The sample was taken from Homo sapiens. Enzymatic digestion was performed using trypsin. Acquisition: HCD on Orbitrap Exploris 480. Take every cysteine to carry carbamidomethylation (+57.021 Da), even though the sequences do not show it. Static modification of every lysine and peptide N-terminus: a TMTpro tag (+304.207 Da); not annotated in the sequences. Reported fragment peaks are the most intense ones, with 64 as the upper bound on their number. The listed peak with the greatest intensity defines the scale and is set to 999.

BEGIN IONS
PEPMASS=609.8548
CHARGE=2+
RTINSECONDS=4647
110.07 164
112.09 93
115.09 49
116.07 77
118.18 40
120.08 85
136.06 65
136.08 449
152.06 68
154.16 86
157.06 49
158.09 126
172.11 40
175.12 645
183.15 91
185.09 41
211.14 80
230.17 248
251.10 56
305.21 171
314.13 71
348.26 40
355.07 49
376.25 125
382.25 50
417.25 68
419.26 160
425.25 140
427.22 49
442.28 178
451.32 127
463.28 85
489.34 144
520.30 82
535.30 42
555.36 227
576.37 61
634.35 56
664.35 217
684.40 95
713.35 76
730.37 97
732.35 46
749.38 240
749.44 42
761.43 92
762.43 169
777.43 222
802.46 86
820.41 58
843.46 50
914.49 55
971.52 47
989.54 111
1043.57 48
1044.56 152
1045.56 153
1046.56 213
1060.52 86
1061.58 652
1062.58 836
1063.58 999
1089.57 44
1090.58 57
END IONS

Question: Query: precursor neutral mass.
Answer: Result 1217.695 Da; calc: (m/z − 1.00728) × 2.

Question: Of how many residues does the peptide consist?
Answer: A total of 8 residues.

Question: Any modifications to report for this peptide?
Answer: No modification to report.

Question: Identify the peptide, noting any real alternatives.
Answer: TEELPLGR (fairly high, 95%)

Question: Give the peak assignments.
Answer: y1 at 175.12, y5 at 555.36, b4 at 777.43, b3 at 664.35, y4 at 442.28, whole tag at 305.21, y4-NH3 at 425.25, y1-NH3 at 158.09, y6 at 684.40, immonium R-NH3 at 112.09, b2 at 535.30, a4 at 749.44

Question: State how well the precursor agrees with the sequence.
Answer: With a calculated m/z of 609.8543, the error comes to +0.8 ppm.

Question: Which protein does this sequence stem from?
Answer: Glutaminyl-peptide cyclotransferase-like protein (QPCTL, Q9NXS2), residues 59 to 66.

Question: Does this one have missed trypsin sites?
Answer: No.

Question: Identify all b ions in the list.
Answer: b2, b3 and b4.